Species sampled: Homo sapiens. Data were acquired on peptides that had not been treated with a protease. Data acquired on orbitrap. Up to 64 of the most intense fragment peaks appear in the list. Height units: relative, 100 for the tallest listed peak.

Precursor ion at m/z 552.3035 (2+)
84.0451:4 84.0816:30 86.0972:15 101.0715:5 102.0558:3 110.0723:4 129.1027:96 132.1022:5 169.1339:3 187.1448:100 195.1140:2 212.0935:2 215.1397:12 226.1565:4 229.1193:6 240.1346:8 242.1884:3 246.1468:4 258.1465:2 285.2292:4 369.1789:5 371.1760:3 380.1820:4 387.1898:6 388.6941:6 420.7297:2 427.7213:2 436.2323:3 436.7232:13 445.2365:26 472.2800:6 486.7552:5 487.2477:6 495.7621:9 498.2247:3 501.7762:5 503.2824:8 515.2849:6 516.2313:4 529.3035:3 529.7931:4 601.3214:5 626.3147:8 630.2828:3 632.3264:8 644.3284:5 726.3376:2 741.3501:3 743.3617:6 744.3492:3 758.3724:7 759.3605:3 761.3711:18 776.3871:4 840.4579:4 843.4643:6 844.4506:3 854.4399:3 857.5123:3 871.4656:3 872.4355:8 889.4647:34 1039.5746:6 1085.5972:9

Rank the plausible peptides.
TLKEEKENL - high, 95%

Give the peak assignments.
132.1022: y1, 246.1468: y2, 503.2824: y4, 632.3264: y5, 761.3711: y6, 889.4647: y7, 445.2365: y7(2+), 501.7762: y8(2+), 215.1397: b2, 472.2800: b4, 601.3214: b5, 486.7552: b8(2+), 229.1193: y2-NH3, 743.3617: y6-H2O, 744.3492: y6-NH3, 872.4355: y7-NH3, 436.2323: y7-H2O(2+), 436.7232: y7-NH3(2+), 420.7297: b7-H2O(2+), 187.1448: a2, 240.1346: KE-H2O internal, 242.1884: LK internal, 258.1465: KE internal, 369.1789: KEE-H2O internal, 387.1898: KEE internal, 515.2849: KEEK internal, 516.2313: EEKE internal, 84.0451: imm E-H2O, 84.0816: imm K-NH3, 86.0972: imm L/I, 102.0558: imm E

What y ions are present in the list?
y1, y2, y4, y5, y6, y7 and y8.

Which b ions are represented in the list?
b2, b4, b5 and b8.

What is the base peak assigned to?
mz=187.1448; ion=a2; description=the first 2 residues (TL), charge 1+, minus CO